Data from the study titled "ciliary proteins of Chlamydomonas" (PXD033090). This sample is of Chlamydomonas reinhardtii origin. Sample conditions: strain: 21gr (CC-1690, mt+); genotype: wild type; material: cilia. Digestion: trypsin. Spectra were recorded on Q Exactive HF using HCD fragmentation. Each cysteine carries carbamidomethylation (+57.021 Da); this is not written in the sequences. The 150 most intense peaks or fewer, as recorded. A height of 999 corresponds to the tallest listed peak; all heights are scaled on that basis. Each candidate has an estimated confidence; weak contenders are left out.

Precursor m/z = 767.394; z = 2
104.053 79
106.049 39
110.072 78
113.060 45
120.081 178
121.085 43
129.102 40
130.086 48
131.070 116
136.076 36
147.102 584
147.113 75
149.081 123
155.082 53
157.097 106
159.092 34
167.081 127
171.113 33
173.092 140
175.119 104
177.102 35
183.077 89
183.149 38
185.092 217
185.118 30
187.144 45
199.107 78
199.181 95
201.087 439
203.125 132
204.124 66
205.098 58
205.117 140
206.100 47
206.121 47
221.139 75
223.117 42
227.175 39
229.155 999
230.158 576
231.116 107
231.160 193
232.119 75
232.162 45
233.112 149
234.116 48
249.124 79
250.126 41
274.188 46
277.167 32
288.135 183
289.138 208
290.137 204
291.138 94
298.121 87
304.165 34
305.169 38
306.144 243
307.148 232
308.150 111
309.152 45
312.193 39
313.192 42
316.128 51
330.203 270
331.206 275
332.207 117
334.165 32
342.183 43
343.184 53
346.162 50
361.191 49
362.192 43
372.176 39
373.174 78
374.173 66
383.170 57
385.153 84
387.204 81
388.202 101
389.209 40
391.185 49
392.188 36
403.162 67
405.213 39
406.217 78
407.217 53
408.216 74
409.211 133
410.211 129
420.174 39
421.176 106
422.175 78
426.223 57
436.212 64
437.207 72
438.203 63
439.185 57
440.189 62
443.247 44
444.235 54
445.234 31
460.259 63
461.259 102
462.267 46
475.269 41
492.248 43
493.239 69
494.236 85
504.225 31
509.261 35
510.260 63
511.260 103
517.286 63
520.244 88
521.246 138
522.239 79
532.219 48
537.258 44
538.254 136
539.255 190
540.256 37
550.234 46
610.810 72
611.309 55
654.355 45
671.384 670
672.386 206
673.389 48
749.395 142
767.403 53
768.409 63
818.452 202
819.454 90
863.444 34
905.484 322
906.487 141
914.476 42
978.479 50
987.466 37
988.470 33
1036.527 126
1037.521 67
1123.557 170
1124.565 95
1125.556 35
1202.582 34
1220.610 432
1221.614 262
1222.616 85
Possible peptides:
1. EALPSMSFPVSAAAR	near certain
Chemical formula: C67H108N18O21S; Calculated mass: 1532.7657 Da; Explained intensity: 27%; Bonds covered: 8 of 14; Protein match: AAA+ ATPase domain-containing protein (CHLRE_17g747247v5, A0A2K3CS49); Order not shown by the fragments: E1-A2, P9-A14
Labelled peaks:
175.119  y1
671.384  y7
818.452  y8
905.484  y9
1036.527  y10
1123.557  y11
1220.610  y12
610.810  y12²⁺
201.087  b2
654.355  y7-NH3
183.077  b2-H2O
173.092  a2
403.162  internal PSMS
550.234  internal PSMSF
104.053  M immonium
120.081  F immonium
121.085  F immonium 13C
611.309  y12²⁺ 13C
672.386  y7 13C
673.389  y7 13C2
819.454  y8 13C
906.487  y9 13C
1037.521  y10 13C
1124.565  y11 13C
1221.614  y12 13C
1222.616  y12 13C2